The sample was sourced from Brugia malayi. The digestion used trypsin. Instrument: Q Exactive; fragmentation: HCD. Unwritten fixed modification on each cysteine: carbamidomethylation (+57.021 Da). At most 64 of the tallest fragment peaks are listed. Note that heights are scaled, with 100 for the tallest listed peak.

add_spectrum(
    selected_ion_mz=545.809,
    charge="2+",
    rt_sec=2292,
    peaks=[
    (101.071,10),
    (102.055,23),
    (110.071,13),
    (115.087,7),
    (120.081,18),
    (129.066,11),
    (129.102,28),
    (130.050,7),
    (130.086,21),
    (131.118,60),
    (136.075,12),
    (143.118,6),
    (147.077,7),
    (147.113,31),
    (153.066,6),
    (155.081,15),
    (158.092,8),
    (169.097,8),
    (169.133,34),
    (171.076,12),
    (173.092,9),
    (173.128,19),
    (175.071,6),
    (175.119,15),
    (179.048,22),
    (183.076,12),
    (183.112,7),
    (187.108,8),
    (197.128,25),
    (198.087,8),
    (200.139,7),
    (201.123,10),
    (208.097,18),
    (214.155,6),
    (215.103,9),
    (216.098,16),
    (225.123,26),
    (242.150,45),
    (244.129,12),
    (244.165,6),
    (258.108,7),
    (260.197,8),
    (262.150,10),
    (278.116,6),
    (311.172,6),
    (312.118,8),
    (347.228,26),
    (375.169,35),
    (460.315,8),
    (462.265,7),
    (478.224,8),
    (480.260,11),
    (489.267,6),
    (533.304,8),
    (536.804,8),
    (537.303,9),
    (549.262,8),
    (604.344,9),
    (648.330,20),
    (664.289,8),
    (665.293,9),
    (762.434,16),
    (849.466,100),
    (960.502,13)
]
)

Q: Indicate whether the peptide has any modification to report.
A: No modification to report.

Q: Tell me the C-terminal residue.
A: K = lysine.

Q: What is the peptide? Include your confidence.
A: LQSSTNISLK
Posterior probability: 99%

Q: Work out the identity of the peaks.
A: {"147.11": "y1", "260.20": "y2", "347.23": "y3", "460.32": "y4", "762.43": "y7", "849.47": "y8", "489.27": "y9(2+)", "242.15": "b2", "129.10": "y1-H2O", "130.09": "y1-NH3", "960.50": "y9-NH3", "480.26": "y9-H2O(2+)", "225.12": "b2-NH3", "311.17": "b3-H2O", "214.16": "a2", "536.80": "prec-H2O(2+)", "101.07": "immonium Q", "537.30": "prec-H2O(2+) M+1"}

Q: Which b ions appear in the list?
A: b2.

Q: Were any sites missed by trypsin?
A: None were missed.

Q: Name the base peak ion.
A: The ion y8 accounts for m/z 849.466: the last 8 residues (SSTNISLK), charge 1+.